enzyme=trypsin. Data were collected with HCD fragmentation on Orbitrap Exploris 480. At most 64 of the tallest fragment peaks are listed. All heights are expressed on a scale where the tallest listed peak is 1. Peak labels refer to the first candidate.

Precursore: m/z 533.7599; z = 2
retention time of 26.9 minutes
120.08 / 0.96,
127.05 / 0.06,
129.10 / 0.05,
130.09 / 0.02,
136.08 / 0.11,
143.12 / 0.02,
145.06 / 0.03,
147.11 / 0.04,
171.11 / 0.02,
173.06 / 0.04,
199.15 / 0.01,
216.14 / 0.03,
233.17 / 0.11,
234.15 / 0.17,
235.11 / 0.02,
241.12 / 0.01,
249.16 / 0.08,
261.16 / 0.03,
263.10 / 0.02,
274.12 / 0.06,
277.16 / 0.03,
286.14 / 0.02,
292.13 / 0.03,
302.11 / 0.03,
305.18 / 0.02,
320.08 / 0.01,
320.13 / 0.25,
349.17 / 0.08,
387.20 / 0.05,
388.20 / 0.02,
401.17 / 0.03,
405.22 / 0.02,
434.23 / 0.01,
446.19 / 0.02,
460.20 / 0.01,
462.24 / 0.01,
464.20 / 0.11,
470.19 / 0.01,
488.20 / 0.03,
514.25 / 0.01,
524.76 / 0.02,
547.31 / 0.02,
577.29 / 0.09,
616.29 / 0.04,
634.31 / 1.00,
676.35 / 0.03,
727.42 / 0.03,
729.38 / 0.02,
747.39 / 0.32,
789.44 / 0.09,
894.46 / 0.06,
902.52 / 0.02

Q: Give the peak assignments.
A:
y6	634.31
Imm-F	120.08
y7	747.39
b3	320.13
y2	234.15
internal-FL-CO	233.17
y4	464.20
y5	577.29
y3	349.17
y8	894.46
y1-H2O	129.10
y1	147.11
b2	173.06
y6-H2O	616.29
internal-FL	261.16
b3-H2O	302.11
a2	145.06
a3	292.13
internal-GLDD	401.17
y2-H2O	216.14
internal-LG-CO	143.12
internal-LG	171.11
internal-DF-CO	235.11
internal-GLD	286.14
y7-H2O	729.38
y4-H2O	446.19
internal-DF	263.10
precursor-H2O++	524.76
y1-NH3	130.09

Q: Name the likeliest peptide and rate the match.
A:
  GDFLGLDDSK (99%)

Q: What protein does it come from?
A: Adenylyl-sulfate reductase subunit alpha (aprA, A0A4P6HRV0, Solidesulfovibrio carbinolicus), residues 626 to 635.

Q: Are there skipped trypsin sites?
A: Zero.

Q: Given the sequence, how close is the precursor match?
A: Error in ppm: +6.9 (calculated m/z 533.7562).